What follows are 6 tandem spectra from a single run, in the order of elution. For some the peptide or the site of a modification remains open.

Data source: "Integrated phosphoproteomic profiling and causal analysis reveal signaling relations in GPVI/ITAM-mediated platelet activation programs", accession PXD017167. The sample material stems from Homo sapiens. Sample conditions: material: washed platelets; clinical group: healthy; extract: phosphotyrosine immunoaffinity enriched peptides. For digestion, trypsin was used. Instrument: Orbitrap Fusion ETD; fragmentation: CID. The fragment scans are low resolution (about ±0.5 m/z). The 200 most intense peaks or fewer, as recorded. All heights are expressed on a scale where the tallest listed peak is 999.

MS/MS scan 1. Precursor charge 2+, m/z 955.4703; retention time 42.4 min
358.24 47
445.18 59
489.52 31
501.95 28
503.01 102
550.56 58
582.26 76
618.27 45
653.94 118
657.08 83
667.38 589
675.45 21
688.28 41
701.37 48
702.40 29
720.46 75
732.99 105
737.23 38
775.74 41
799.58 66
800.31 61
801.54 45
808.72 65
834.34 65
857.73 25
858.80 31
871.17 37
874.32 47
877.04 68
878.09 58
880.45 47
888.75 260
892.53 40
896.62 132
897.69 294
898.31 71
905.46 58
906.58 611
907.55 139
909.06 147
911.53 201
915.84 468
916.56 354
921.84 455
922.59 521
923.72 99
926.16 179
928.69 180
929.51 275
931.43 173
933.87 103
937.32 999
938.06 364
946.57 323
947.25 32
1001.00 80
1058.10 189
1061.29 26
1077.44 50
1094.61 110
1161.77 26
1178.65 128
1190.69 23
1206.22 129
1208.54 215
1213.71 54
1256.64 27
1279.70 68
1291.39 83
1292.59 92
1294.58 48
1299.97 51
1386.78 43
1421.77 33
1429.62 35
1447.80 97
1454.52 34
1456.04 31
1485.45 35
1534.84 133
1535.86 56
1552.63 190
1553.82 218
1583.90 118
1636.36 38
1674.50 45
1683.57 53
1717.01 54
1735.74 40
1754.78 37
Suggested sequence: (+229.16)-QSSSTNY(+79.97)TNELK(+229.16), high
Bond coverage: 9 of 11 | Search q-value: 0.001 | Species: Homo sapiens | Order not shown by the fragments: L11-K12
Assigned peaks: y2 (489.52); y3 (618.27); y7 (1190.69); y8 (1291.39); y11 (1552.63); b2 (445.18); b5 (720.46); b6 (834.34); b7 (1077.44); b8 (1178.65); b9 (1292.59); b10 (1421.77); y10-H2O (1447.80); b11 or y11-H2O (1534.84); precursor-H2O^2+ (946.57); y11 isotope (1553.82)

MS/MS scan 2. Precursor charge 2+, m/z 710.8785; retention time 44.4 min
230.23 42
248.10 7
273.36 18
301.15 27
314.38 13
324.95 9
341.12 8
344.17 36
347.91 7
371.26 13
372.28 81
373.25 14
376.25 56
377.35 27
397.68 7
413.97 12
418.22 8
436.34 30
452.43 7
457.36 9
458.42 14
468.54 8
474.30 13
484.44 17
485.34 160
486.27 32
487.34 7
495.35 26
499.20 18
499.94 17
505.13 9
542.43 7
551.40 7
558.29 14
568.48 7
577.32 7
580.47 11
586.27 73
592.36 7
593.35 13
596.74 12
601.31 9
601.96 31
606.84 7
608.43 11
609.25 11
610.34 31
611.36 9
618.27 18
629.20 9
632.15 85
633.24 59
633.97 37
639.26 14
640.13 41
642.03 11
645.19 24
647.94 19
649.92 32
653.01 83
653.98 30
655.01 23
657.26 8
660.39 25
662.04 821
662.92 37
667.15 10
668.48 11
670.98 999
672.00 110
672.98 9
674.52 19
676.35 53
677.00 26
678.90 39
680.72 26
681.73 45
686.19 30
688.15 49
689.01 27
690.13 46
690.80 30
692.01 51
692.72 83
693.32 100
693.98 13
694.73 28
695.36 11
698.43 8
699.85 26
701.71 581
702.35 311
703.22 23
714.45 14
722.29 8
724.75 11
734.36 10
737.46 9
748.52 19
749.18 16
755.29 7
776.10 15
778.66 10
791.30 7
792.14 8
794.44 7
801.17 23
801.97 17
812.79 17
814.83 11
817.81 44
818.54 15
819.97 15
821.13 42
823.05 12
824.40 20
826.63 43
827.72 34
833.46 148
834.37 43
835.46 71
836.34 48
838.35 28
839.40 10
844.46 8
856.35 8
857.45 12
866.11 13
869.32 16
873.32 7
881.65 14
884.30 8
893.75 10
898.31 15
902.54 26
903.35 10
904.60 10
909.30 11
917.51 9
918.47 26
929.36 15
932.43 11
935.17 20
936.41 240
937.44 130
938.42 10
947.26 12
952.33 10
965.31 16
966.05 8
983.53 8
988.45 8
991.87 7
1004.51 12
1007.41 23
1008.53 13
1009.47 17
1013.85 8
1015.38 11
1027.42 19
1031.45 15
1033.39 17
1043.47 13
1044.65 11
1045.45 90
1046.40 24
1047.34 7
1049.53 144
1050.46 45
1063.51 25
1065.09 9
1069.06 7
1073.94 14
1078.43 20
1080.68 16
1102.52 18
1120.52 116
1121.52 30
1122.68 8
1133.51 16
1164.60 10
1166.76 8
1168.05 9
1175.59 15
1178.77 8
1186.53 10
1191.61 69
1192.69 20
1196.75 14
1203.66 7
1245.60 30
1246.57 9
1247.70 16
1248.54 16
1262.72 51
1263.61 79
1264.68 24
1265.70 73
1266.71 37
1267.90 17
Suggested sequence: (+229.16)-AAITSY(+79.97)EK(+229.16), high
Bond coverage: 5 of 7 | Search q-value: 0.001 | Species: Homo sapiens | Order not shown by the fragments: S5-E7
Assigned peaks: y1 (376.25); y4 (835.46); y5 (936.41); y6 (1049.53); y7 (1120.52); b1 (301.15); b2 (372.28); b3 (485.34); b4 (586.27); b7 (1045.45); y5-H2O (918.47); a2 (344.17); precursor-H2O^2+ (701.71); b2 isotope (373.25); b3 isotope (486.27); y4 isotope (836.34); y5 isotope (937.44); b7 isotope (1046.40); y6 isotope (1050.46); y7 isotope (1121.52)

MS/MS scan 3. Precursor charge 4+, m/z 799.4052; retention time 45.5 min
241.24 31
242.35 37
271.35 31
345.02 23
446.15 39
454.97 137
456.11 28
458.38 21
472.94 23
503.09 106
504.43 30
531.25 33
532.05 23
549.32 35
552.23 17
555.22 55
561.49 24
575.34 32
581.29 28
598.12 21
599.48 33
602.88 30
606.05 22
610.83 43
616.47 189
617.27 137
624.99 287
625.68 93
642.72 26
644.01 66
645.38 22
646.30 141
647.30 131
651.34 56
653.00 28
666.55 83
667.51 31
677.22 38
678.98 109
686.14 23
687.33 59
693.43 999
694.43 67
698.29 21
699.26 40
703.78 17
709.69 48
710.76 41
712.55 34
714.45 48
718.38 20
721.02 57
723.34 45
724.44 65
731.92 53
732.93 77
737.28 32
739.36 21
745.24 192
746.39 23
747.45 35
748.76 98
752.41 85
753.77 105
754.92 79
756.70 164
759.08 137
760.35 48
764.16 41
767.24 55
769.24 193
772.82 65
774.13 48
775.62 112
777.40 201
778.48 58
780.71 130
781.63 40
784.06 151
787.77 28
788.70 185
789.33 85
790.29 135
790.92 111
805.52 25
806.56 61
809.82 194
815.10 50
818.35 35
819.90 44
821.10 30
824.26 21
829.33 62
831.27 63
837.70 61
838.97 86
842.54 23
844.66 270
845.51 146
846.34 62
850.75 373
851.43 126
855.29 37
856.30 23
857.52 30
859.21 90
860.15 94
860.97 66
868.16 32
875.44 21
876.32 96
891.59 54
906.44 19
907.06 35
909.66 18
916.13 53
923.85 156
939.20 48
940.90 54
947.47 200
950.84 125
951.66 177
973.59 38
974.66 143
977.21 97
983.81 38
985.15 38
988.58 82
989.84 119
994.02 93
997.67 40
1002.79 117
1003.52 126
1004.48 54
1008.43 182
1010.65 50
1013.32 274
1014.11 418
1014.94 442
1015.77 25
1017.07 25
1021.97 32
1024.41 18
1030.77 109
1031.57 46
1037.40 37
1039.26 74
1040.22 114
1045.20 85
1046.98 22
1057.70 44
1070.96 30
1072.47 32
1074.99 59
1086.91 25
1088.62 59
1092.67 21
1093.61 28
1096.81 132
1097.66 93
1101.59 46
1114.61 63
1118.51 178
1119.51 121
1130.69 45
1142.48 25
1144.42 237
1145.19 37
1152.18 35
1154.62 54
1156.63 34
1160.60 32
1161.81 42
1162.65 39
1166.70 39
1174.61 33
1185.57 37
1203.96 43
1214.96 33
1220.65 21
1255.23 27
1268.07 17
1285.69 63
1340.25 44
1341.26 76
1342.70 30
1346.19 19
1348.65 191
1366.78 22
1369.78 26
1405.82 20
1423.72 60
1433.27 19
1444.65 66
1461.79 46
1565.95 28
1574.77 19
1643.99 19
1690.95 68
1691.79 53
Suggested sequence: (+229.16)-DGEDQTQDTELVETRPAGDRTFQK(+229.16), high
Bond coverage: 14 of 23 | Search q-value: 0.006 | Species: Homo sapiens | Order not shown by the fragments: D1-E3, Q5-T6, V12-E13, T14-R15, P16-D19, Q23-K24
Assigned peaks: y2 (504.43); y3 (651.34); y4 (752.41); y5^2+ (454.97); y9^2+ (624.99); y11^2+ (753.77); y14^2+ (923.85); y15^2+ (988.58); y16^3+ (693.43); y17^2+ (1096.81); y20^3+ (850.75); b3 (531.25); b4 (646.30); b6 (875.44); b7 (1003.52); b8 (1118.51); b10 (1348.65); b11 (1461.79); b19^2+ (1144.42); b7 isotope (1004.48); b8 isotope (1119.51)

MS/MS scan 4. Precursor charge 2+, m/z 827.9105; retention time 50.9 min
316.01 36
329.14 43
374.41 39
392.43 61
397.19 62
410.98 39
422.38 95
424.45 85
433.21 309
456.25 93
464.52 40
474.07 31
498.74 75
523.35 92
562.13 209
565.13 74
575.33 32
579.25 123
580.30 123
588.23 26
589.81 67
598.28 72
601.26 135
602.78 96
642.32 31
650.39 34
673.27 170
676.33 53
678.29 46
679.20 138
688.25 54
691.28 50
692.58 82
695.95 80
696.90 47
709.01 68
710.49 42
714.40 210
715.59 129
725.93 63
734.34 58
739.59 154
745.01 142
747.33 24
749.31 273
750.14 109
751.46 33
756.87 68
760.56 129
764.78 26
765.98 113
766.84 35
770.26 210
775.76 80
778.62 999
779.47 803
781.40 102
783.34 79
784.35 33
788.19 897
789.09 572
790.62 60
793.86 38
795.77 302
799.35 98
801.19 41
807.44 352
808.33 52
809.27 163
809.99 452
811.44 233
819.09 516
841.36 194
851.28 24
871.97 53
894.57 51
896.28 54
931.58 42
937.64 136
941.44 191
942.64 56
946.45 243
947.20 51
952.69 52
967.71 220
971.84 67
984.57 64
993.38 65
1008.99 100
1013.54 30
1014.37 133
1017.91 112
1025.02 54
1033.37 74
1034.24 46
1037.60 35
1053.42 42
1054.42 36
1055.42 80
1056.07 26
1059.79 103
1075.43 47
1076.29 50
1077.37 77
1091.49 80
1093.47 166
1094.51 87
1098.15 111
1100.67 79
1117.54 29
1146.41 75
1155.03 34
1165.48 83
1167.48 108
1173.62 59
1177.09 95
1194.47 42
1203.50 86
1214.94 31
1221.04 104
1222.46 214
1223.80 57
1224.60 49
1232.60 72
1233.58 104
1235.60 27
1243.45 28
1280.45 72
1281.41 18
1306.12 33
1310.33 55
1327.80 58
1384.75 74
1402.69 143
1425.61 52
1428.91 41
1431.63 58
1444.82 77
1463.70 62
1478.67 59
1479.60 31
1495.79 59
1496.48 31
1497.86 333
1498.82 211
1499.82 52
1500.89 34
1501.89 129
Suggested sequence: (+229.16)-GSSGLGGGSSRTSC(+57.02)R, low
Assigned peaks: y3 (422.38); y4 (523.35); y5 (679.20); y12 (1194.47); b6 (688.25); b12 (1233.58); y6-NH3 (749.31); b14-NH3 (1463.70); a3 (433.21); precursor-H2O^2+ (819.09); y6-NH3 isotope (750.14)

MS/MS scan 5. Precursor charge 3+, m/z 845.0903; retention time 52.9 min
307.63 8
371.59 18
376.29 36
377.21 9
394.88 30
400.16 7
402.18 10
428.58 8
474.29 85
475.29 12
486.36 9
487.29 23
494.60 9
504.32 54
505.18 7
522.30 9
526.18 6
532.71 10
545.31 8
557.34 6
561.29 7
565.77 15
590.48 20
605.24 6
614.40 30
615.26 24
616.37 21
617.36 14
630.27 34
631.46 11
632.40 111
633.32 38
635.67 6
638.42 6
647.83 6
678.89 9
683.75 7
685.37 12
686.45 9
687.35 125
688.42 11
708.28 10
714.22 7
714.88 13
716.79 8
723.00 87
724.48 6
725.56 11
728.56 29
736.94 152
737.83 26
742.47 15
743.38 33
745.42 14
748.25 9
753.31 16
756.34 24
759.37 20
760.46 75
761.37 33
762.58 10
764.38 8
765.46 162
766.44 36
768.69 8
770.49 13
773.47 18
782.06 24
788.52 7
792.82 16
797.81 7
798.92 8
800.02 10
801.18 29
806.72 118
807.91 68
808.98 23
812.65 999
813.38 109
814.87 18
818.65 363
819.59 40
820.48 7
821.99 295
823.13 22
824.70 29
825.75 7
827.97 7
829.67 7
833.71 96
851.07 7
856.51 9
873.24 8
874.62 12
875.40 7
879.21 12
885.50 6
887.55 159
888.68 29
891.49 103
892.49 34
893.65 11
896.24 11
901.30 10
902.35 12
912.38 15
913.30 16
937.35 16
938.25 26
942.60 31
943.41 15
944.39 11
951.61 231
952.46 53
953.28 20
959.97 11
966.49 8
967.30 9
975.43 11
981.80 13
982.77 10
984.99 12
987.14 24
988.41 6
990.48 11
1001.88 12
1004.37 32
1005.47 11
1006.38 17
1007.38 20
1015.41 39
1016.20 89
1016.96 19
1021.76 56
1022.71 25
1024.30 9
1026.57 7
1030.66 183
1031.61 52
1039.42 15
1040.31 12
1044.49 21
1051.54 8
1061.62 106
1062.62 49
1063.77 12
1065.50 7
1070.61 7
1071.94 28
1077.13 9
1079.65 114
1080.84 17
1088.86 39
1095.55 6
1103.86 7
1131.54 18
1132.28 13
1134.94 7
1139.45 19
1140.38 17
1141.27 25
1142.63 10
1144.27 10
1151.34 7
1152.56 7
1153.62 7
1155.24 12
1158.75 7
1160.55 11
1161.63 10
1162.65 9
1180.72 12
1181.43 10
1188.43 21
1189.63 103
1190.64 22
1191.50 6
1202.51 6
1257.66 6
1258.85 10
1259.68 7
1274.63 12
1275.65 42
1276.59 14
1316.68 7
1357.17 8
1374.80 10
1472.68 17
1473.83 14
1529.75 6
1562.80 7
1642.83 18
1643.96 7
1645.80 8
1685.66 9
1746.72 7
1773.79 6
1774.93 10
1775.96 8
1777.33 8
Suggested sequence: (+229.16)-EDSARVY(+79.97)ENVGLMQQQK(+229.16), high
Bond coverage: 12 of 16 | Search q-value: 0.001 | Species: Homo sapiens | Order not shown by the fragments: E1-D2, A4-R5, V6-E8
Assigned peaks: y1 (376.29); y2 (504.32); y3 (632.40); y4 (760.46); y5 (891.49); y7 (1061.62); y14^2+ (987.14); y15^2+ (1030.66); b2 (474.29); b5^2+ (394.88); b8^2+ (630.27); b9^2+ (687.35); b10^2+ (736.94); b11^2+ (765.46); b12^2+ (821.99); b15^2+ (1015.41); b16^2+ (1079.65); y2-NH3 (487.29); y4-NH3 (743.38); y7-NH3 (1044.49); b11-H2O^2+ (756.34); b12-NH3^2+ or b12-H2O^2+ (813.38); b6 or b13^2+ (887.55); y13^2+ or b14^2+ (951.61); y1 isotope (377.21); b2 isotope (475.29); y2 isotope (505.18); y3 isotope (633.32); y4 isotope (761.37); y5 isotope (892.49); y7 isotope (1062.62)

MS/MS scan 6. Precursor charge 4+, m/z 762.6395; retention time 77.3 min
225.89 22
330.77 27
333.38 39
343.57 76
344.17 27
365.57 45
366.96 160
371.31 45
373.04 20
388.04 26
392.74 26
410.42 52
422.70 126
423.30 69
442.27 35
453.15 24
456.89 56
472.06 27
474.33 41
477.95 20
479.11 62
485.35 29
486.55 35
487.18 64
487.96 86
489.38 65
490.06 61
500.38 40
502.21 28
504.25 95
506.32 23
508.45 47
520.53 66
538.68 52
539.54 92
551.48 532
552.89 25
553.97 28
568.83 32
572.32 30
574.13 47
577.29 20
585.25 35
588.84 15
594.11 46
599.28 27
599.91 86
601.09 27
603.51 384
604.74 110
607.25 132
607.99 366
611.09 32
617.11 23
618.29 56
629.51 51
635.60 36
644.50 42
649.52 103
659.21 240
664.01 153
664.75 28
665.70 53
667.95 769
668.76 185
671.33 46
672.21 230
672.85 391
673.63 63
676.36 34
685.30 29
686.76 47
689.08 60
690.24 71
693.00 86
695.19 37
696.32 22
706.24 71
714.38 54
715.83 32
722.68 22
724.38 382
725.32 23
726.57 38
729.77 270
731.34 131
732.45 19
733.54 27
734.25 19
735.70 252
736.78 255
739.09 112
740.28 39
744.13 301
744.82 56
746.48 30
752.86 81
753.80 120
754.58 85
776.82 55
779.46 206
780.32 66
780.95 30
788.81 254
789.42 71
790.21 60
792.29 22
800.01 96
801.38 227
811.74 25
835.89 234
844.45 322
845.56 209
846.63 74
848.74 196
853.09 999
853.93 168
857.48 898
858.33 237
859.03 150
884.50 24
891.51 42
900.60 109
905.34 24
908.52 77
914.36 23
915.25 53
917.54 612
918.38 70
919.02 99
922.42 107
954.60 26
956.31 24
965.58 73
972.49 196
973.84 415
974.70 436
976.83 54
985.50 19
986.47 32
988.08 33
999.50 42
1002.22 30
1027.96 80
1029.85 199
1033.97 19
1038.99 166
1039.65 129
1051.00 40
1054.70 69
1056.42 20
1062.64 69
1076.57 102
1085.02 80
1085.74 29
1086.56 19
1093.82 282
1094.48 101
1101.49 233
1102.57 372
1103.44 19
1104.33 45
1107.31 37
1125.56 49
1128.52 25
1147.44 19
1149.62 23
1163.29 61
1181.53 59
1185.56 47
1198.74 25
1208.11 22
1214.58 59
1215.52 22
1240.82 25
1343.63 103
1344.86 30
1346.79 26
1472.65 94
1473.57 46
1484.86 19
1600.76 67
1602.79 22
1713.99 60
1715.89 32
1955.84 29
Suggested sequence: (+229.16)-MQQNIQELEEQLEEEESARQK(+229.16), high
Bond coverage: 12 of 20 | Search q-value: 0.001 | Species: Homo sapiens | Order not shown by the fragments: M1-Q2, Q3-I5, E15-R19, Q20-K21
Assigned peaks: y2 (504.25); y7 (1076.57); y8^2+ (603.51); y9^2+ (667.95); y10^2+ (724.38); y11^2+ (788.81); y12^2+ (853.09); y13^2+ (917.54); y14^2+ (973.84); y15^2+ (1038.99); y15^3+ (693.00); y16^2+ (1102.57); y16^3+ (735.70); b2 (489.38); b5 (844.45); b5^2+ (422.70); b6 (972.49); b7 (1101.49); b7^2+ (551.48); b8 (1214.58); b8^2+ (607.99); b9 (1343.63); b10 (1472.65); b10^2+ (736.78); b11 (1600.76); b12 (1713.99); b12^2+ (857.48); b13^2+ (922.42); y11-H2O^2+ (779.46); b4 or y4 (731.34); y5-NH3 or b11^2+ (801.38); b5 isotope (845.56); b8 isotope (1215.52); b10 isotope (1473.57)